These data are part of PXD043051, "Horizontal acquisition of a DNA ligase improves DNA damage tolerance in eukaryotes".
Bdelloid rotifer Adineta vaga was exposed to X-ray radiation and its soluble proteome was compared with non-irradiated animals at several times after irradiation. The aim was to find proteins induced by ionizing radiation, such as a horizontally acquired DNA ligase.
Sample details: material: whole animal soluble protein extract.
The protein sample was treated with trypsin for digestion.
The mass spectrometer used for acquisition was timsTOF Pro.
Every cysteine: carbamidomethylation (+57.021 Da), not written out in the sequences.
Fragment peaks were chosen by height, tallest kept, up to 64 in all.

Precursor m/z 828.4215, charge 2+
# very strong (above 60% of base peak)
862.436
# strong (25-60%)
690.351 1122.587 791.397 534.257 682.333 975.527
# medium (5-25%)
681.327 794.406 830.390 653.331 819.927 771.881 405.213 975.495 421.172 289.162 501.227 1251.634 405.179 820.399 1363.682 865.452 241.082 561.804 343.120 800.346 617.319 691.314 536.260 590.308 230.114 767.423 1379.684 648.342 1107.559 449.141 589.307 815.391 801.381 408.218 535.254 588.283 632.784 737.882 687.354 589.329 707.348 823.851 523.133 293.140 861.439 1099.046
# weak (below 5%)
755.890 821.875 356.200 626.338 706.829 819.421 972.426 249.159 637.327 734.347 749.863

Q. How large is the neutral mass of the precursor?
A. 1654.828 Da, from (m/z − 1.00728) × 2.

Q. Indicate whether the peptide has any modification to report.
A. No, none.

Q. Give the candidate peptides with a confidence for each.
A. LYQEFIATTGKDNR [high]

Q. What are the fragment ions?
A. a2 at 249.159, y2 at 289.162, int. QEF at 405.179, b3 at 405.213, int. YQE at 421.172, b4 at 534.257, y10 2+ at 561.804, y5 at 589.307, y11-H2O 2+ at 617.319, a5 at 653.331, b5 at 681.327, y6 at 690.351, y13 2+ at 771.881, y7 at 791.397, b6 at 794.406, precursor-H2O 2+ at 819.421, y8 at 862.436, b7 at 865.452, y9 at 975.527, y10 at 1122.587, y11 at 1251.634, y12 at 1379.684

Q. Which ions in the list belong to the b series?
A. b3, b4, b5, b6 and b7.

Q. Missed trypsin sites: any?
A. After K11; 1 in total.